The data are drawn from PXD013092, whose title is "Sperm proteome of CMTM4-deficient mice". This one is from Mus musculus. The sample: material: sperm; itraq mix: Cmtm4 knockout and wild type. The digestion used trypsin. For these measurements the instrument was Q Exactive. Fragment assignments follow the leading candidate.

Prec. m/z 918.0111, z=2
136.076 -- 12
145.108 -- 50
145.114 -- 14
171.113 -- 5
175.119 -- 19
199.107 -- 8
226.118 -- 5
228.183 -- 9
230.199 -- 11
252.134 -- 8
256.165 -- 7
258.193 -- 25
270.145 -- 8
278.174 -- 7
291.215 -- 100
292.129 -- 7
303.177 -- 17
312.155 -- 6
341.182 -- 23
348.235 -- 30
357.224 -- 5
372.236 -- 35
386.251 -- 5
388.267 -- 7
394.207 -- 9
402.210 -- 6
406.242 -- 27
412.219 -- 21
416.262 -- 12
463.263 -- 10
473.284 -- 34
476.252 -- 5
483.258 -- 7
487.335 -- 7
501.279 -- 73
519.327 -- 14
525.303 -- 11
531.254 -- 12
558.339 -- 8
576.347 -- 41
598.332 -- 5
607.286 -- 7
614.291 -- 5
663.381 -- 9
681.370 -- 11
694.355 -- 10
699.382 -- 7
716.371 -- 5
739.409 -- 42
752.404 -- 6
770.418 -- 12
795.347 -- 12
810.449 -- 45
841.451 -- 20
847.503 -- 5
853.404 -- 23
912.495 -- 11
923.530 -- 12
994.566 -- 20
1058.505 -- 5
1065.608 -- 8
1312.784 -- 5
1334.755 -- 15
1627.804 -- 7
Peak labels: 291.215 -> y1; 406.242 -> y2; 519.327 -> y3; 576.347 -> y4; 739.409 -> y5; 810.449 -> y6; 923.530 -> y7; 994.566 -> y8; 1065.608 -> y9; 1334.755 -> y12; 258.193 -> b1; 372.236 -> b2; 501.279 -> b3; 598.332 -> b4; 699.382 -> b5; 770.418 -> b6; 841.451 -> b7; 912.495 -> b8; 558.339 -> y4-H2O; 681.370 -> b5-H2O; 752.404 -> b6-H2O; 230.199 -> a1; 473.284 -> a3; 171.113 -> int. GL; 199.107 -> int. PT; 252.134 -> int. PTA-H2O; 256.165 -> int. AAL; 270.145 -> int. PTA; 292.129 -> int. AYG; 341.182 -> int. PTAA; 412.219 -> int. PTAAA; 525.303 -> int. PTAAAL; 136.076 -> imm(Y); 145.108 -> tag ion
Proposed sequence: [iTRAQ4plex]-INEPTAAALAYGLDK[iTRAQ4plex]
Match confidence: tentative, 50%
Other candidates: [iTRAQ4plex]-INEPTAAAIAYGLDK[iTRAQ4plex] [tentative, 50%]
These differ only by I and L, which have the same mass.
Observed mass: 1834.008 Da